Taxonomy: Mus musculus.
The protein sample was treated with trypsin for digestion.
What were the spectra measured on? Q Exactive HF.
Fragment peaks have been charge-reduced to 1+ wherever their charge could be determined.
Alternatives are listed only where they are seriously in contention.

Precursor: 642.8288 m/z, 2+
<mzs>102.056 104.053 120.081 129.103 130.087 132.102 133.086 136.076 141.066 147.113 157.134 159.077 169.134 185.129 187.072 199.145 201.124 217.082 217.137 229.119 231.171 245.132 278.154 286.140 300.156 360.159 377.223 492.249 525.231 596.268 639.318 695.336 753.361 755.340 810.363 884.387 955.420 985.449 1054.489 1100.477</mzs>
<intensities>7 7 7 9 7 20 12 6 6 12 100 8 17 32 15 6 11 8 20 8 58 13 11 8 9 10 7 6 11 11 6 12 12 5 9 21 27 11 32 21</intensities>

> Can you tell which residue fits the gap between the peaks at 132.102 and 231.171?
Difference 99.069, in line with valine (V) (residue mass 99.068).

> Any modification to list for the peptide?
No, there is none to report.

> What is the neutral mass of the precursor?
With 1.00728 as the proton mass, (m/z − 1.00728) × 2 = 1283.643 Da.

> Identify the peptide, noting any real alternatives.
LMDPPSNEAVVL, probability 99%

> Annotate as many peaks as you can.
132.102 y1 | 231.171 y2 | 245.132 b2 | 360.159 b3 | 755.340 b7 | 884.387 b8 | 955.420 b9 | 1054.489 b10 | 217.137 a2 | 300.156 internal EAV | 525.231 internal PPSNE | 596.268 internal PPSNEA | 102.056 imm(E) | 104.053 imm(M)